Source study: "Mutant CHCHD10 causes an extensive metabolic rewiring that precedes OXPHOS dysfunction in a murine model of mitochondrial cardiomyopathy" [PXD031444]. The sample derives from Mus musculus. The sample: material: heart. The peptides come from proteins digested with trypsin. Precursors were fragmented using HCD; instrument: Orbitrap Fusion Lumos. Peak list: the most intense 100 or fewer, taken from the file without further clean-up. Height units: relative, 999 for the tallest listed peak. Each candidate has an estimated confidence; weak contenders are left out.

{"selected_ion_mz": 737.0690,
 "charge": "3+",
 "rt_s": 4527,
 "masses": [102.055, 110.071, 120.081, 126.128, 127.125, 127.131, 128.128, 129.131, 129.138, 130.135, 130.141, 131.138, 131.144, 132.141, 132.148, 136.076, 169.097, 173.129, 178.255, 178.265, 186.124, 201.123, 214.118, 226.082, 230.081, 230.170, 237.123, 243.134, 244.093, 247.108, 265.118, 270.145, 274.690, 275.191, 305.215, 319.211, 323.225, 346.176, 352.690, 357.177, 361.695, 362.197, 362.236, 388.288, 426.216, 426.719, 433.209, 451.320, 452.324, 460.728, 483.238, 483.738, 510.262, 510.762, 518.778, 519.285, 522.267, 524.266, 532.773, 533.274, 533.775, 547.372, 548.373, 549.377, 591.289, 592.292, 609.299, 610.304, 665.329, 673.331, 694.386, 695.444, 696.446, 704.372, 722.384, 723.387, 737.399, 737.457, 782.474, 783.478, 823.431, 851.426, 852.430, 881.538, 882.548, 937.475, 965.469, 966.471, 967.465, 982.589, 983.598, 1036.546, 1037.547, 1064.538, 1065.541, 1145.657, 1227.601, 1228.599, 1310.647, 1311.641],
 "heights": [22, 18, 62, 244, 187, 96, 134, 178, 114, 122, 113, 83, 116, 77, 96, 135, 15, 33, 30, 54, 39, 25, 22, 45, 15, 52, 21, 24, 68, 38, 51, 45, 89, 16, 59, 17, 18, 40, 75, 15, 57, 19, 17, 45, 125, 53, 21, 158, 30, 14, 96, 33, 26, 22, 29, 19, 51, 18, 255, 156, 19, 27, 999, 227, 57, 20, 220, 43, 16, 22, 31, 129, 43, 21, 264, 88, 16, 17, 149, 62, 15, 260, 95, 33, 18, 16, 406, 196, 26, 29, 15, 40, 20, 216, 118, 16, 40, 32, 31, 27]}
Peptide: [TMTpro]-GC[Carbamidomethyl]SLENVYTVSFPK[TMTpro] (99%)
Chemical formula: C87[13C]14H159N19[15N]4O29S
Intensity explained: 81%
Backbone bonds with an ion: 13 of 13
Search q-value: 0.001
Observed mass: 2208.185 Da
Order not shown by the fragments: none
Assignments: 548.373 [y2]; 965.469 [b6]; 722.384 [b4]; 851.426 [b5]; 126.128 [tag reporter]; 549.377 [y2 isotope]; 609.299 [b3]; 1064.538 [b7]; 966.471 [b6 isotope]; 127.125 [tag reporter]; 129.131 [tag reporter]; 451.320 [y1]; 782.474 [y4]; 136.076 [Imm-Y]; 128.128 [tag reporter]; 695.444 [y3]; 130.135 [tag reporter]; 1065.541 [b7 isotope]; 131.144 [tag reporter]; 129.138 [tag reporter]; 130.141 [tag reporter]; 127.131 [tag reporter]; 132.148 [tag reporter]; 852.430 [b5 isotope]; 274.690 [y2 2+]; 723.387 [b4 isotope]; 131.138 [tag reporter]; 132.141 [tag reporter]; 244.093 [internal-EN]; 783.478 [y4 isotope]; 120.081 [Imm-F]; 305.215 [cleaved tag]; 591.289 [b3-H2O]; 522.267 [b2]; 265.118 [internal-YT]; 226.082 [internal-EN-H2O]; 610.304 [b3 isotope]; 696.446 [y3 isotope]; 1227.601 [b8]; 1036.546 [a7]; 186.124 [internal-NV-CO]; 247.108 [internal-YT-H2O]; 881.538 [y5]; 173.129 [internal-SL-CO]; 1228.599 [b8 isotope]; 1310.647 [b9-H2O]; 694.386 [a4]; 452.324 [y1 isotope]; 982.589 [y6]; 1311.641 [b9-H2O isotope]; 201.123 [internal-SL]; 243.134 [internal-LE]; 214.118 [internal-NV]; 102.055 [Imm-E]; 704.372 [b4-H2O]; 237.123 [internal-YT-CO]; 592.292 [b3-H2O isotope]; 1037.547 [a7 isotope]; 882.548 [y5 isotope]; 362.236 [b1]; 1145.657 [y7]; 937.475 [a6]; 275.191 [y2 2+ isotope]; 983.598 [y6 isotope]; 357.177 [internal-LEN]; 823.431 [a5]